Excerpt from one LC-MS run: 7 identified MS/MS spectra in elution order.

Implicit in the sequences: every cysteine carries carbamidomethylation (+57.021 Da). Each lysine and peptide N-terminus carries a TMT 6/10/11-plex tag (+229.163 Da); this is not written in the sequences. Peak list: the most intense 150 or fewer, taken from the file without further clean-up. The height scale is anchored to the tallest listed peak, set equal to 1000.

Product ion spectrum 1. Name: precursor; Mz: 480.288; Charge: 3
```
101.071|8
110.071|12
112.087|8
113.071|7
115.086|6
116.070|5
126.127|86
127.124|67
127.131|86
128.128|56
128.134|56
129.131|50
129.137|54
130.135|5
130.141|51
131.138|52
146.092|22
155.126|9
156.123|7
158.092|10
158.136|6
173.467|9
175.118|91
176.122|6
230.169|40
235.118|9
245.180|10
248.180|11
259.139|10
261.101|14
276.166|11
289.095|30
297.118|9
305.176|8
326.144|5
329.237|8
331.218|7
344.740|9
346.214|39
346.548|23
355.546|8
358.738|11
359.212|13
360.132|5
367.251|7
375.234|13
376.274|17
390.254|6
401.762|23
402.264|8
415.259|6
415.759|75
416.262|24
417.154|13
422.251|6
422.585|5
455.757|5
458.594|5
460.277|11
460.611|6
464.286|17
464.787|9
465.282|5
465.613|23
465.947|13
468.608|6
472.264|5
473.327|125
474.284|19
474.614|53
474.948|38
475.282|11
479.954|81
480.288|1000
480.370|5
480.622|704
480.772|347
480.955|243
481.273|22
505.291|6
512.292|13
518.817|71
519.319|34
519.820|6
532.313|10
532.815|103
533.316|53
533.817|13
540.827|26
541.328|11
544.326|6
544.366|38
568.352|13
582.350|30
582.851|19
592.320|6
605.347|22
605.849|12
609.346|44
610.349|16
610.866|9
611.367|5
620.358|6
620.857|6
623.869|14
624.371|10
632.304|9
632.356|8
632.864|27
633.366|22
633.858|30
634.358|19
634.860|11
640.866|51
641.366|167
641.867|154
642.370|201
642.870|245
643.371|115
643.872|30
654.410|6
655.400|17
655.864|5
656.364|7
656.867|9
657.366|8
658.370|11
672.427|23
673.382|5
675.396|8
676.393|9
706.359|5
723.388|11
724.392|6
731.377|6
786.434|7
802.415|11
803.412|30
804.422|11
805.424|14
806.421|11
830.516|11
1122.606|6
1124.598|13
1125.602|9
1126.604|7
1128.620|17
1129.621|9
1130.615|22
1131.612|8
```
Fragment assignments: 480.288 [parent^3] | 480.622 [parent^3 M+1] | 480.955 [parent^3 M+2] | 532.815 [b(5)^2] | 175.118 [y(1)] | 127.131 [reporter] | 126.127 [reporter] | 415.759 [b(3)^2] | 127.124 [reporter] | 128.134 [reporter] | 128.128 [reporter] | 129.137 [reporter] | 474.614 [parent-NH3^3] | 533.316 [b(5)^2 M+1] | 131.138 [reporter] | 130.141 [reporter] | 129.131 [reporter] | 609.346 [y(5)] | 230.169 [whole tag] | 474.948 [parent-NH3^3 M+1] | 582.350 [b(6)^2] | 540.827 [y(7)^2] | 416.262 [b(3)^2 M+1] | 582.851 [b(6)^2 M+1] | 474.284 [parent-H2O^3] | 464.286 [b(4)^2] | 610.349 [y(5) M+1] | 623.869 [b(7)-H2O^2] | 375.234 [y(3)] | 359.212 [b(1)] | 512.292 [y(4)] | 533.817 [b(5)^2 M+2] | 110.071 [immonium H] | 830.516 [b(3)] | 475.282 [parent-NH3^3 M+2] | 723.388 [y(6)] | 541.328 [y(7)^2 M+1] | 276.166 [y(2)] | 358.738 [b(2)^2] | 532.313 [y(7)-NH3^2] | 624.371 [b(7)-H2O^2 M+1] | 158.092 [y(1)-NH3] | 259.139 [y(2)-NH3] | 464.787 [b(4)^2 M+1] | 112.087 [immonium R-NH3] | 305.176 [y(5)^2] | 331.218 [a(1)] | 176.122 [y(1) M+1] | 592.320 [y(5)-NH3] | 724.392 [y(6) M+1] | 130.135 [reporter] | 706.359 [y(6)-NH3]
Best candidate: EKNPHVTR [99%]

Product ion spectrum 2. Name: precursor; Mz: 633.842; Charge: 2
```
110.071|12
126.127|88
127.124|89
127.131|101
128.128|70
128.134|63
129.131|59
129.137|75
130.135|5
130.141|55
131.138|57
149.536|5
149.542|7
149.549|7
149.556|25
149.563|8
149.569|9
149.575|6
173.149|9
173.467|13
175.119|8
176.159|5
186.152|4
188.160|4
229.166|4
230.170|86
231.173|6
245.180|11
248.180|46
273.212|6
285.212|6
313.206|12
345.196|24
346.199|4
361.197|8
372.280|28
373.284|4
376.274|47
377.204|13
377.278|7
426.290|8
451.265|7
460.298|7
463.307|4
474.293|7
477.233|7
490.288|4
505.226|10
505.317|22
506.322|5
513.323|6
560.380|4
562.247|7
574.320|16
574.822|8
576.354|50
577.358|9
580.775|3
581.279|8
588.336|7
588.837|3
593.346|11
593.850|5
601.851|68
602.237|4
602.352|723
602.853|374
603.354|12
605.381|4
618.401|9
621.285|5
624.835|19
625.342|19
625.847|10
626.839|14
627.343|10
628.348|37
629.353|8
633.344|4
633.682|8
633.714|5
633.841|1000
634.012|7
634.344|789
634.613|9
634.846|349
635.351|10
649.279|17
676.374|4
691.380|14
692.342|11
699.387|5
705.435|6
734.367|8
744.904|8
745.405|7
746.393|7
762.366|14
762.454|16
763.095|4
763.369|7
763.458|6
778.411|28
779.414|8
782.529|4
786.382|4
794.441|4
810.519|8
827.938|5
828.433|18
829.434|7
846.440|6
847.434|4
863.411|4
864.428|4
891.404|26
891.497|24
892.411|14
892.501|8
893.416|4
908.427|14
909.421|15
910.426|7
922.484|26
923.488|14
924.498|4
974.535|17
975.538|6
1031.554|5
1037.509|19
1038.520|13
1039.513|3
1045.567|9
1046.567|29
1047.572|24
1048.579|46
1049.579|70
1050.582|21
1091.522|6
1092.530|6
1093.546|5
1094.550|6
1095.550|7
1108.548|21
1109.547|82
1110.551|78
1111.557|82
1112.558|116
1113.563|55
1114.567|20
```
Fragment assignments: 633.841 [parent^2] | 634.344 [parent^2 M+1] | 634.846 [parent^2 M+2] | 127.131 [reporter] | 127.124 [reporter] | 126.127 [reporter] | 230.170 [whole tag] | 129.137 [reporter] | 128.128 [reporter] | 128.134 [reporter] | 129.131 [reporter] | 131.138 [reporter] | 130.141 [reporter] | 376.274 [y(1)] | 922.484 [y(6)] | 891.404 [b(6)] | 345.196 [b(1)] | 505.317 [y(2)] | 624.835 [parent-H2O^2] | 625.342 [parent-H2O^2 M+1] | 649.279 [b(4)] | 762.454 [y(5)] | 923.488 [y(6) M+1] | 762.366 [b(5)] | 892.411 [b(6) M+1] | 635.351 [parent^2 M+3] | 505.226 [b(2)] | 625.847 [parent-H2O^2 M+2] | 618.401 [y(3)] | 734.367 [a(5)] | 763.369 [b(5) M+1] | 562.247 [b(3)] | 477.233 [a(2)] | 377.278 [y(1) M+1] | 763.458 [y(5) M+1] | 231.173 [whole tag M+1] | 705.435 [y(4)] | 621.285 [a(4)] | 506.322 [y(2) M+1] | 130.135 [reporter] | 346.199 [b(1) M+1] | 863.411 [a(6)] | 924.498 [y(6) M+2] | 893.416 [b(6) M+2]
Best candidate: DCGSIEK [90%]
Likely co-fragmented peptide: M(ox)ISDAEK, 2+, precursor 634.35. Ions: 490.288 [b(2)] | 576.354 [y(3)] | 691.380 [y(4)] | 692.342 [b(4)] | 778.411 [y(5)] | 891.497 [y(6)]

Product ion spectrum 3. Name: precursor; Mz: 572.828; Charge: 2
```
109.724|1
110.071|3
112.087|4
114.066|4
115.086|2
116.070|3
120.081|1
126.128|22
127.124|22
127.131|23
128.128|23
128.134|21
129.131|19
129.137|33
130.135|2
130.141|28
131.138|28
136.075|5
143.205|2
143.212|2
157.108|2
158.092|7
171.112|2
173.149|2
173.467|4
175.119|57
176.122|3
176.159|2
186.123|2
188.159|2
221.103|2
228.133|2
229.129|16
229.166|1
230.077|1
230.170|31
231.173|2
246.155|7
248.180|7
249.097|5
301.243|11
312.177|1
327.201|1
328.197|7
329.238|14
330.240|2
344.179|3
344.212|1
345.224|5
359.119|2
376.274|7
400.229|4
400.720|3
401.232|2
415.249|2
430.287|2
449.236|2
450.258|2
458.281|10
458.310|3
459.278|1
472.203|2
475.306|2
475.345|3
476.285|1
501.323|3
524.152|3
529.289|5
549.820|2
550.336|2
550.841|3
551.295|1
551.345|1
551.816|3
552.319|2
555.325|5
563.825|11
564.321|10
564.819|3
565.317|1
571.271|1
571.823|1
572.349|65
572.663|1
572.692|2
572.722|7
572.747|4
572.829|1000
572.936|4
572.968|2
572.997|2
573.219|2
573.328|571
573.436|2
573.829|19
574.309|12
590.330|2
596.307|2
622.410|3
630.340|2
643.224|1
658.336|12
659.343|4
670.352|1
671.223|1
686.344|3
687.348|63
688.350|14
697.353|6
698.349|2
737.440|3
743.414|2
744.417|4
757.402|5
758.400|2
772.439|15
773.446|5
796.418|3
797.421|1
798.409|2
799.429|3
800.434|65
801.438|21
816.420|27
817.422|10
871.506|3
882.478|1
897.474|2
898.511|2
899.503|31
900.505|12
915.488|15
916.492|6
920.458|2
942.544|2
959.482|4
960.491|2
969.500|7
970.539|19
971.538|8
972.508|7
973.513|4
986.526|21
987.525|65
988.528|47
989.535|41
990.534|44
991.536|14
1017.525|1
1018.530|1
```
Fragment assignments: 572.829 [parent^2] | 800.434 [b(5)] | 687.348 [b(4)] | 175.119 [y(1)] | 129.137 [reporter] | 230.170 [whole tag] | 899.503 [b(6)] | 131.138 [reporter] | 130.141 [reporter] | 816.420 [y(7)] | 127.131 [reporter] | 128.128 [reporter] | 127.124 [reporter] | 126.128 [reporter] | 801.438 [b(5) M+1] | 128.134 [reporter] | 129.131 [reporter] | 970.539 [b(7)] | 229.129 [y(2)-NH3] | 772.439 [a(5)] | 688.350 [b(4) M+1] | 329.238 [b(1)] | 900.505 [b(6) M+1] | 301.243 [a(1)] | 563.825 [parent-H2O^2] | 458.281 [b(2)] | 564.321 [parent-H2O^2 M+1] | 817.422 [y(7) M+1] | 971.538 [b(7) M+1] | 158.092 [y(1)-NH3] | 328.197 [y(3)-NH3] | 246.155 [y(2)] | 555.325 [y(5)-NH3] | 345.224 [y(3)] | 773.446 [a(5) M+1] | 112.087 [immonium R-NH3] | 564.819 [parent-H2O^2 M+2] | 458.310 [y(4)] | 871.506 [a(6)] | 176.122 [y(1) M+1] | 130.135 [reporter] | 171.112 [internal-VA] | 157.108 [y(1)-H2O] | 359.119 [internal-EDN] | 798.409 [y(7)-H2O] | 430.287 [a(2)] | 231.173 [whole tag M+1] | 942.544 [a(7)] | 330.240 [b(1) M+1] | 472.203 [internal-EDNI] | 228.133 [internal-NI] | 327.201 [internal-NIV] | 230.077 [internal-DN] | 670.352 [y(6)-NH3] | 882.478 [b(6)-NH3] | 565.317 [parent-H2O^2 M+3]
Best candidate: VEDNIVAR [99%]
Likely co-fragmented peptide: NANEVYVTFHHR, 3+, precursor 572.63. Ions: 312.177 [y(2)] | 415.249 [b(2)] | 449.236 [y(3)] | 529.289 [b(3)] | 596.307 [y(4)] | 658.336 [b(4)] | 697.353 [y(5)] | 757.402 [b(5)] | 796.418 [y(6)] | 959.482 [y(7)]

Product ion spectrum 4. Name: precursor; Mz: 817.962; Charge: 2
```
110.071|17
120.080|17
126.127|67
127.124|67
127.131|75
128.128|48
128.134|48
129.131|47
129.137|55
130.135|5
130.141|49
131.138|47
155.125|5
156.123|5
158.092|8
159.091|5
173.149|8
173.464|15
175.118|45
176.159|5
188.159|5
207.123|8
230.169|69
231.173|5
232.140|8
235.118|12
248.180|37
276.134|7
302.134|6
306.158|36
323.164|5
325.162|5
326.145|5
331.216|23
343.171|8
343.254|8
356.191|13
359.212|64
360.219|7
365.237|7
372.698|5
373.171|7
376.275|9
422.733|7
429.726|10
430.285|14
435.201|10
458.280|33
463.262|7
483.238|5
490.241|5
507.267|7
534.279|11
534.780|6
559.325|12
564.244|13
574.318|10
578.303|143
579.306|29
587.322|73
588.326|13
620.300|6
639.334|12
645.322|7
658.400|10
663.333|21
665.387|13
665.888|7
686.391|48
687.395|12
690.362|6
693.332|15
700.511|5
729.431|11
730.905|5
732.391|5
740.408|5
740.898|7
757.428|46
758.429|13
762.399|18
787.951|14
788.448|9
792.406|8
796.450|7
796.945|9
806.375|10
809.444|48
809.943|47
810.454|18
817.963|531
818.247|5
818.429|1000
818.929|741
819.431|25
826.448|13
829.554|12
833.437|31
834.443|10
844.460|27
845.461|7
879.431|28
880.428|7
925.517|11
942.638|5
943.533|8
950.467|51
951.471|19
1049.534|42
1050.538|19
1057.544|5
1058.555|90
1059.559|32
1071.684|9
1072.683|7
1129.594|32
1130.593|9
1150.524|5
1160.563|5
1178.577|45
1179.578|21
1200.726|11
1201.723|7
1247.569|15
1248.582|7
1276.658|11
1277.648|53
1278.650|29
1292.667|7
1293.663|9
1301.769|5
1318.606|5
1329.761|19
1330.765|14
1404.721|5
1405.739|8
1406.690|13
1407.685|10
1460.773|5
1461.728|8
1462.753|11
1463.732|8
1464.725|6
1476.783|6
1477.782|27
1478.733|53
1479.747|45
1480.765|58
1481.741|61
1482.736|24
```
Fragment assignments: 817.963 [parent^2] | 127.131 [reporter] | 230.169 [whole tag] | 127.124 [reporter] | 126.127 [reporter] | 129.137 [reporter] | 130.141 [reporter] | 128.128 [reporter] | 128.134 [reporter] | 809.444 [parent-NH3^2] | 809.943 [parent-NH3^2 M+1] | 129.131 [reporter] | 131.138 [reporter] | 175.118 [y(1)] | 306.158 [y(2)] | 1329.761 [b(7)] | 1330.765 [b(7) M+1] | 665.387 [b(7)^2] | 564.244 [y(4)] | 829.554 [b(3)] | 1200.726 [b(6)] | 435.201 [y(3)] | 806.375 [y(6)] | 1071.684 [b(5)] | 1293.663 [y(8) M+1] | 343.254 [b(1)] | 158.092 [y(1)-NH3] | 665.888 [b(7)^2 M+1] | 1072.683 [b(5) M+1] | 1201.723 [b(6) M+1] | 1292.667 [y(8)] | 231.173 [whole tag M+1] | 730.905 [b(8)^2] | 700.511 [b(2)] | 1301.769 [a(7)] | 942.638 [b(4)] | 130.135 [reporter]
Best candidate: IKEIEEEMR [90%]

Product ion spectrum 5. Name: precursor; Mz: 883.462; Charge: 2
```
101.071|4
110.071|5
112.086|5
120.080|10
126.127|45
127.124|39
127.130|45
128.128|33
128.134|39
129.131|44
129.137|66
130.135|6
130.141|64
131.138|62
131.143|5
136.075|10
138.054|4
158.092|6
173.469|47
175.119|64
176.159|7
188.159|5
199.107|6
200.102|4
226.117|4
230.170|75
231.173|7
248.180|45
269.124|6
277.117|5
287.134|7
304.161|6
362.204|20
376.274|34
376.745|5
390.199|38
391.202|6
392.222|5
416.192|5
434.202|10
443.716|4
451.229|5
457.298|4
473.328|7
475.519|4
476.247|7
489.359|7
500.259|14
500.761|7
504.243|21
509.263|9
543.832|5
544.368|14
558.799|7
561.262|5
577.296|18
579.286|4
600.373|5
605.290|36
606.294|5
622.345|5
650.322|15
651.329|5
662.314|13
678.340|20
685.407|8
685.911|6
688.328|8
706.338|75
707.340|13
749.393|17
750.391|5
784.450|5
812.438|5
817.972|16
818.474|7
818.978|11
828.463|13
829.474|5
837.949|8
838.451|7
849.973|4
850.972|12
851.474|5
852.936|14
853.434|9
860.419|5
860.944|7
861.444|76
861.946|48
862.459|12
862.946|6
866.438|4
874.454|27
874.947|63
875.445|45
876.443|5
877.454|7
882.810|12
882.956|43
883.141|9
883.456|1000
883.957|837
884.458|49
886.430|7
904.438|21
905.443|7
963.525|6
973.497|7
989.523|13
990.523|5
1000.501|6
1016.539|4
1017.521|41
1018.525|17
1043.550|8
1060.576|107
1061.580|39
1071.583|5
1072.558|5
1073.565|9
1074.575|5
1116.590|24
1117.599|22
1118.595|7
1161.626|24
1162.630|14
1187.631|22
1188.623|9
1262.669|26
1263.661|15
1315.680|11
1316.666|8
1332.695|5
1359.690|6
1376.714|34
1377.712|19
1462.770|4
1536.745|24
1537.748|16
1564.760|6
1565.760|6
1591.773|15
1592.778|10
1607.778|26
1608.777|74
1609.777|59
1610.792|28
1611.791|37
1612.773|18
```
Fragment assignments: 883.456 [parent^2] | 883.957 [parent^2 M+1] | 1060.576 [y(9)] | 230.170 [whole tag] | 706.338 [b(4)] | 129.137 [reporter] | 130.141 [reporter] | 175.119 [y(1)] | 874.947 [parent-NH3^2] | 131.138 [reporter] | 884.458 [parent^2 M+2] | 126.127 [reporter] | 875.445 [parent-NH3^2 M+1] | 127.130 [reporter] | 129.131 [reporter] | 1017.521 [b(7)] | 128.134 [reporter] | 1061.580 [y(9) M+1] | 127.124 [reporter] | 390.199 [b(1)] | 605.290 [b(3)] | 1376.714 [y(12)] | 128.128 [reporter] | 874.454 [parent-H2O^2] | 1262.669 [y(11)] | 1116.590 [b(8)] | 1161.626 [y(10)] | 1117.599 [b(8) M+1] | 1187.631 [b(9)] | 904.438 [b(6)] | 504.243 [b(2)] | 362.204 [a(1)] | 678.340 [a(4)] | 1377.712 [y(12) M+1] | 577.296 [a(3)] | 1018.525 [b(7) M+1] | 749.393 [y(6)] | 650.322 [y(5)] | 1162.630 [y(10) M+1] | 707.340 [b(4) M+1] | 989.523 [a(7)] | 1315.680 [b(10)] | 120.080 [immonium F] | 434.202 [y(3)-NH3] | 688.328 [b(4)-H2O] | 1043.550 [y(9)-NH3] | 231.173 [whole tag M+1] | 476.247 [a(2)] | 886.430 [b(6)-H2O] | 1118.595 [b(8) M+2] | 905.443 [b(6) M+1] | 287.134 [y(2)-NH3] | 130.135 [reporter] | 963.525 [y(8)] | 1359.690 [y(12)-NH3] | 1000.501 [b(7)-NH3] | 391.202 [b(1) M+1] | 199.107 [internal-TP] | 158.092 [y(1)-NH3] | 304.161 [y(2)] | 750.391 [y(6) M+1] | 112.086 [immonium R-NH3] | 451.229 [y(3)] | 277.117 [internal-FE] | 131.143 [reporter] | 876.443 [a(6)] | 651.329 [y(5) M+1] | 990.523 [a(7) M+1] | 606.294 [b(3) M+1] | 101.071 [immonium Q] | 579.286 [y(4)] | 200.102 [internal-AQ]
Best candidate: CNTTPTIVAQFER [90%]

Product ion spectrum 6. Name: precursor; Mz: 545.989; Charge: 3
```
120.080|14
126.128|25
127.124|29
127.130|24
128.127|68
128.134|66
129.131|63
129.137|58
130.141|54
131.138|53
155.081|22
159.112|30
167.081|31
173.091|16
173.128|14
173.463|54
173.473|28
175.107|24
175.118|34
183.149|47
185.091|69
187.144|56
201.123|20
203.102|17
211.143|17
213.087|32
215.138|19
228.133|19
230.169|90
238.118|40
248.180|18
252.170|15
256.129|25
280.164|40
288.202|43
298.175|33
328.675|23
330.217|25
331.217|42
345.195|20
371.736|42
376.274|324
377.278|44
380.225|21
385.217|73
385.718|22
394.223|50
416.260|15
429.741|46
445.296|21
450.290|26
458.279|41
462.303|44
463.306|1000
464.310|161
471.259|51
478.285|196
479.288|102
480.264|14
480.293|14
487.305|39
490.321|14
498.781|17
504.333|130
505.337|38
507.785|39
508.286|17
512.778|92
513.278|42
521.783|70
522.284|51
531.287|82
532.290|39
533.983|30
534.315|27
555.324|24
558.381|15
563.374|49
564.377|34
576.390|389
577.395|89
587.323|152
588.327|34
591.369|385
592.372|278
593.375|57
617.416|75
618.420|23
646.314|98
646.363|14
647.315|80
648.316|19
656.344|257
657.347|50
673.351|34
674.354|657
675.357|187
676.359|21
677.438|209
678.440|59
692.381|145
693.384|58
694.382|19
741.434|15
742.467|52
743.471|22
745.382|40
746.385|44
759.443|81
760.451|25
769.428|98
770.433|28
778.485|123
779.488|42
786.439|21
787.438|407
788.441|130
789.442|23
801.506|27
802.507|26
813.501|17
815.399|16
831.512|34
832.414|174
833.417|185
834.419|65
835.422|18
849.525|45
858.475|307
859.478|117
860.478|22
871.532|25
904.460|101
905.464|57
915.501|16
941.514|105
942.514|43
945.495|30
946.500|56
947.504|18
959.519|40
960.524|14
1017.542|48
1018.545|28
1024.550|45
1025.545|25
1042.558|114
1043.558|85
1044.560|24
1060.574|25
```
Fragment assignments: 463.306 [y(2)] | 674.354 [b(4)] | 787.438 [b(5)] | 576.390 [y(3)] | 376.274 [y(1)] | 858.475 [b(6)] | 656.344 [b(4)-H2O] | 677.438 [y(4)] | 675.357 [b(4) M+1] | 464.310 [y(2) M+1] | 587.323 [b(3)] | 788.441 [b(5) M+1] | 778.485 [y(5)] | 859.478 [b(6) M+1] | 1042.558 [b(8)-H2O] | 941.514 [b(7)-H2O] | 769.428 [b(5)-H2O] | 230.169 [whole tag] | 577.395 [y(3) M+1] | 1043.558 [b(8)-H2O M+1] | 759.443 [a(5)] | 185.091 [internal-TT-H2O] | 128.127 [reporter] | 128.134 [reporter] | 129.131 [reporter] | 678.440 [y(4) M+1] | 129.137 [reporter] | 187.144 [internal-TL-CO] | 130.141 [reporter] | 131.138 [reporter] | 657.347 [b(4)-H2O M+1] | 849.525 [y(6)] | 377.278 [y(1) M+1] | 942.514 [b(7)-H2O M+1] | 779.488 [y(5) M+1] | 458.279 [b(2)] | 959.519 [b(7)] | 588.327 [b(3) M+1] | 831.512 [y(6)-H2O] | 127.124 [reporter] | 770.433 [b(5)-H2O M+1] | 760.451 [a(5) M+1] | 1060.574 [b(8)] | 126.128 [reporter] | 330.217 [y(4)-H2O^2] | 127.130 [reporter] | 1044.560 [b(8)-H2O M+2] | 175.107 [internal-TT-CO] | 789.442 [b(5) M+2] | 860.478 [b(6) M+2] | 155.081 [internal-AT-H2O] | 676.359 [b(4) M+2] | 445.296 [y(2)-H2O] | 345.195 [b(1)] | 201.123 [internal-SI] | 215.138 [internal-TL] | 203.102 [internal-TT] | 173.091 [internal-AT] | 416.260 [y(6)-H2O^2] | 558.381 [y(3)-H2O] | 173.128 [internal-SI-CO] | 646.363 [a(4)] | 960.524 [b(7) M+1]
Best candidate: DLESIATTLSK [99%]
Likely co-fragmented peptide: TFIPLSVDNELR, 3+, precursor 544.98. Ions: 175.118 [y(1)] | 288.202 [y(2)] | 478.285 [b(2)] | 531.287 [y(4)] | 591.369 [b(3)] | 646.314 [y(5)] | 745.382 [y(6)] | 801.506 [b(5)] | 832.414 [y(7)] | 945.495 [y(8)]

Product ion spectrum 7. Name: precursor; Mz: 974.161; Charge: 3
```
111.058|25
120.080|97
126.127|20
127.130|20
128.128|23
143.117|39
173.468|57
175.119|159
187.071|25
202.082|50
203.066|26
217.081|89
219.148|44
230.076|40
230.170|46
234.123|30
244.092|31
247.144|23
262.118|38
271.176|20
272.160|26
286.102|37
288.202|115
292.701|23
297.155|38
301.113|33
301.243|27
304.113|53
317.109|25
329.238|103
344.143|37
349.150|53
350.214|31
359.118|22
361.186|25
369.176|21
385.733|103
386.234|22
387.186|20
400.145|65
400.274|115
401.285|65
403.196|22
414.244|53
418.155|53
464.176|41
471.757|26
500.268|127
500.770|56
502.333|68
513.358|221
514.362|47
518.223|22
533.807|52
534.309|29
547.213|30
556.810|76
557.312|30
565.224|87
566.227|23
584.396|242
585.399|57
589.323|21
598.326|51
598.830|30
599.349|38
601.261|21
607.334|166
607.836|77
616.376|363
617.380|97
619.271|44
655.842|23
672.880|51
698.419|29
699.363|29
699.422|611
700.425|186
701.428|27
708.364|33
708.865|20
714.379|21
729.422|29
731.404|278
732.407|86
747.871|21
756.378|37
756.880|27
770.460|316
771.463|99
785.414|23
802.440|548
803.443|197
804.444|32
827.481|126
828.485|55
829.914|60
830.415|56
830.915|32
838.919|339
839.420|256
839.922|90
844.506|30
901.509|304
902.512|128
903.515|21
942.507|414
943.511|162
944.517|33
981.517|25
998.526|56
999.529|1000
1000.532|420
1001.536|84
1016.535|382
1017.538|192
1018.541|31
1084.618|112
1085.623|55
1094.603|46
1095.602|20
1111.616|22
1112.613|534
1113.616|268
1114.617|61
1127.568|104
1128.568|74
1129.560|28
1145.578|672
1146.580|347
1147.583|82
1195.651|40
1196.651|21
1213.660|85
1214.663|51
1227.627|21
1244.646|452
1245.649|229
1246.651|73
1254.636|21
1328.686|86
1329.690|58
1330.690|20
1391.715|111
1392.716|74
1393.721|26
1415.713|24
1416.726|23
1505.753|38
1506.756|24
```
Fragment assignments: 999.529 [b(9)] | 1145.578 [y(10)] | 699.422 [b(5)] | 802.440 [y(7)] | 1112.613 [b(10)] | 1244.646 [y(11)] | 1000.532 [b(9) M+1] | 942.507 [b(8)] | 1016.535 [y(9)] | 616.376 [y(5)] | 1146.580 [y(10) M+1] | 770.460 [b(6)] | 901.509 [y(8)] | 731.404 [y(6)] | 1113.616 [b(10) M+1] | 584.396 [b(4)] | 1245.649 [y(11) M+1] | 513.358 [b(3)] | 803.443 [y(7) M+1] | 1017.538 [y(9) M+1] | 700.425 [b(5) M+1] | 943.511 [b(8) M+1] | 175.119 [y(1)] | 902.512 [y(8) M+1] | 827.481 [b(7)] | 288.202 [y(2)] | 400.274 [b(2)] | 1084.618 [a(10)] | 1391.715 [y(12)] | 1127.568 [y(10)-H2O] | 329.238 [b(1)] | 771.463 [b(6) M+1] | 617.380 [y(5) M+1] | 120.080 [immonium F] | 217.081 [internal-TD] | 732.407 [y(6) M+1] | 1328.686 [b(12)] | 1213.660 [b(11)] | 1001.536 [b(9) M+2] | 1147.583 [y(10) M+2] | 1128.568 [y(10)-H2O M+1] | 1392.716 [y(12) M+1] | 1246.651 [y(11) M+2] | 502.333 [y(4)] | 401.285 [y(3)] | 1114.617 [b(10) M+2] | 1329.690 [b(12) M+1] | 585.399 [b(4) M+1] | 998.526 [y(9)-H2O] | 828.485 [b(7) M+1] | 1085.623 [a(10) M+1] | 349.150 [internal-SNF] | 304.113 [internal-TDS] | 418.155 [internal-TDSN] | 1214.663 [b(11) M+1] | 202.082 [internal-SN] | 514.362 [b(3) M+1] | 230.170 [whole tag] | 1094.603 [b(10)-H2O] | 219.148 [internal-FV-CO] | 464.176 [internal-DSNF] | 1195.651 [b(11)-H2O] | 230.076 [internal-DN] | 262.118 [internal-NF] | 599.349 [y(5)-NH3] | 1505.753 [y(13)] | 286.102 [internal-TDS-H2O] | 344.143 [internal-VED] | 944.517 [b(8) M+2] | 301.113 [internal-ADN] | 804.444 [y(7) M+2] | 244.092 [internal-DAG] | 1018.541 [y(9) M+2] | 234.123 [internal-NF-CO] | 301.243 [a(1)] | 701.428 [b(5) M+2] | 272.160 [internal-GIT] | 1393.721 [y(12) M+2] | 203.066 [internal-DS] | 981.517 [b(9)-H2O] | 317.109 [internal-DSN] | 361.186 [internal-NFV] | 187.071 [internal-AD] | 1415.713 [b(13)] | 1506.756 [y(13) M+1] | 128.128 [reporter] | 247.144 [internal-FV] | 1416.726 [b(13) M+1] | 785.414 [y(7)-NH3] | 359.118 [internal-DAGD] | 1227.627 [y(11)-NH3] | 714.379 [y(6)-NH3] | 1196.651 [b(11)-H2O M+1] | 903.515 [y(8) M+2] | 126.127 [reporter] | 127.130 [reporter] | 1330.690 [b(12) M+2] | 387.186 [internal-DGIT] | 1095.602 [b(10)-H2O M+1] | 271.176 [y(2)-NH3]
Best candidate: VALADAGDGITDSNFVEDVADNTILR [99%]

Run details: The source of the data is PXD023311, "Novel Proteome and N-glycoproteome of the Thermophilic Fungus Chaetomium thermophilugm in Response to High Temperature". The sample derives from Thermochaetoides thermophila. Experimental condition: strain: CGMCC 3.17990; material: mycelium; medium: CCM medium; time: 3 days growth; temperature: 30, 50 and 55 °C mixed in one TMT set; fraction: 7. The protease used was trypsin. Spectra were acquired by HCD fragmentation; the instrument was Q Exactive Plus.